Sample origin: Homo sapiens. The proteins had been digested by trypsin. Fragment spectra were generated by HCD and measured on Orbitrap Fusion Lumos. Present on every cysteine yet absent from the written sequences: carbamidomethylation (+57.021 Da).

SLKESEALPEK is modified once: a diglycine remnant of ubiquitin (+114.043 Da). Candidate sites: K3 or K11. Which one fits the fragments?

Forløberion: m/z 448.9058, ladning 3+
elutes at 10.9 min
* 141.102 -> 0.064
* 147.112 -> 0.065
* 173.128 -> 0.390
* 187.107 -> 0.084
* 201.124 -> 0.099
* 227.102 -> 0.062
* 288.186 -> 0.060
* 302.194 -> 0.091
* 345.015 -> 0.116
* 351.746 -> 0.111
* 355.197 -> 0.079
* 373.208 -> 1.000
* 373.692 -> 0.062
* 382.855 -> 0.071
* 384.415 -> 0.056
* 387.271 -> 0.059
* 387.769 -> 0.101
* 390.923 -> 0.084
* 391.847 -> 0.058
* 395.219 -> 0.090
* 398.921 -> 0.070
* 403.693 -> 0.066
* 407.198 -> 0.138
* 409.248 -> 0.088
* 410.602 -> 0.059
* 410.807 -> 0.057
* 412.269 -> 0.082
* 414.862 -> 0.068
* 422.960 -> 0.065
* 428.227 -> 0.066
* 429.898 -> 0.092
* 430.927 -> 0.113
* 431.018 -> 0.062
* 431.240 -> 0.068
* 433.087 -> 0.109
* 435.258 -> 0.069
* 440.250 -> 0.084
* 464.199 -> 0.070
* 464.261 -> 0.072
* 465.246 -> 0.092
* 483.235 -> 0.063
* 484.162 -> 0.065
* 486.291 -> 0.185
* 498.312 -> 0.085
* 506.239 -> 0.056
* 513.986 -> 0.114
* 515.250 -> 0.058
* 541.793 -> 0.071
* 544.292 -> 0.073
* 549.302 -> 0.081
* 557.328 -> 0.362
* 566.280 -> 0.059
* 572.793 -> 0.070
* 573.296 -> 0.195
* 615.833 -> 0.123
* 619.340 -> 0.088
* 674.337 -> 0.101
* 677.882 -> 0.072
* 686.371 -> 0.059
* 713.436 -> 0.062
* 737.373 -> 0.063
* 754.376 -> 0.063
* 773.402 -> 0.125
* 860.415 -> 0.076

The peptide is SLK(+114.04)ESEALPEK, with the modification on K3. Ion(s) y3 at 373.208, y4 at 486.291 and y5 at 557.328: match for K3, no match for K11.

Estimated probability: 0.99
What each peak is: 147.112 (y1) | 173.128 (a2) | 187.107 (y3 2+) | 201.124 (b2) | 355.197 (y3-H2O) | 373.208 (y3) | 486.291 (y4) | 557.328 (y5) | 572.793 (y9 2+) | 686.371 (y6) | 773.402 (y7)